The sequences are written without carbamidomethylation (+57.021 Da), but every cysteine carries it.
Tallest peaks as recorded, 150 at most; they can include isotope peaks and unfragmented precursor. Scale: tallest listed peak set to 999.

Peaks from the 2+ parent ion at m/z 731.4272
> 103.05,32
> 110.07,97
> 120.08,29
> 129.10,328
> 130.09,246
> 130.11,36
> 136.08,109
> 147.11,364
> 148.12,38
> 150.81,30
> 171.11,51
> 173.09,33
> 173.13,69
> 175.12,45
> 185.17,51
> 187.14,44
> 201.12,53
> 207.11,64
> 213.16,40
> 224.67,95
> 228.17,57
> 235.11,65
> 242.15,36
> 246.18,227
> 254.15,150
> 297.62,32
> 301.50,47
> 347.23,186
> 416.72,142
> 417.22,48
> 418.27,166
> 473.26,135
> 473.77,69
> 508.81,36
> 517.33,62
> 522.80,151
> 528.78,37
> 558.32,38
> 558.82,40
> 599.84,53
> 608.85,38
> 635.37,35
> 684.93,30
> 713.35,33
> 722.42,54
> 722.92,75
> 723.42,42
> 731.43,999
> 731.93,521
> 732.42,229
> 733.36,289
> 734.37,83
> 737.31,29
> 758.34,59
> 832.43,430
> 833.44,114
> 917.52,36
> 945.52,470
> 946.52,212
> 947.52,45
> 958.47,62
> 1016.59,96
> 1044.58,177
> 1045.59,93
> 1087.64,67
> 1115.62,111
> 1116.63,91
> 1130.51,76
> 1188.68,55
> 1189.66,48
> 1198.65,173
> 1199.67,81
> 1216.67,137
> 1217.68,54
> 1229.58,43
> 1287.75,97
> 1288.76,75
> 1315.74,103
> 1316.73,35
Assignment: RYAGIGDVIVATVK
Estimated confidence: high, 99%
Modifications: none
Molecular formula: C66H112N18O19
Calculated mass: 1460.8351 Da
Error: +3.2 ppm
Backbone bonds with an ion: 7 of 13
Protein match: Large ribosomal subunit protein uL14 (rplN, A0ABY6IA51)
Order not shown by the fragments: R1-D7
Ion assignments: 147.11 = y1 +K; 246.18 = y2 +V; 347.23 = y3 +T; 418.27 = y4 +A; 517.33 = y5 +V; 733.36 = b7; 832.43 = b8 +V; 416.72 = b8(2+); 945.52 = b9 +I; 473.26 = b9(2+); 1044.58 = b10 +V; 522.80 = b10(2+); 1115.62 = b11 +A; 558.32 = b11(2+); 1216.67 = b12 +T; 1315.74 = b13 +V; 129.10 = y1-H2O; 130.09 = y1-NH3; 228.17 = y2-H2O; 599.84 = b12-H2O(2+); 917.52 = a9; 1016.59 = a10; 1188.68 = a12; 1287.75 = a13; 722.42 = p-H2O(2+); 731.43 = p(2+); 171.11 = int(GI); 173.09 = int(AT); 173.13 = int(TV-CO); 185.17 = int(VI-CO); 201.12 = int(TV); 207.11 = int(YA-CO); 213.16 = int(VI); 235.11 = int(YA); 242.15 = int(AGI); 136.08 = Y immonium; 130.11 = y1-H2O 13C; 148.12 = y1 13C; 417.22 = b8(2+) 13C; 558.82 = b11(2+) 13C; 722.92 = p-H2O(2+) 13C; 723.42 = p-H2O(2+) 13C2; 731.93 = p(2+) 13C; 732.42 = p(2+) 13C2; 734.37 = b7 13C; 833.44 = b8 13C; 946.52 = b9 13C; 947.52 = b9 13C2; 1116.63 = b11 13C; 1288.76 = a13 13C; 1316.73 = b13 13C

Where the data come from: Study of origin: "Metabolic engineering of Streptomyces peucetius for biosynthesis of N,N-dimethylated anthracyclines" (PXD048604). The sample is from Streptomyces peucetius subsp. caesius. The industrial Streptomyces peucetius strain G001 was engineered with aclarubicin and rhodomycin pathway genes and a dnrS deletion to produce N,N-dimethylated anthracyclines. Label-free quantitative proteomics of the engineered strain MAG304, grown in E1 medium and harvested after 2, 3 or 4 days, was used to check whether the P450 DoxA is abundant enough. The digestion used trypsin. Tandem mass spectra were obtained on Q Exactive HF by means of HCD fragmentation.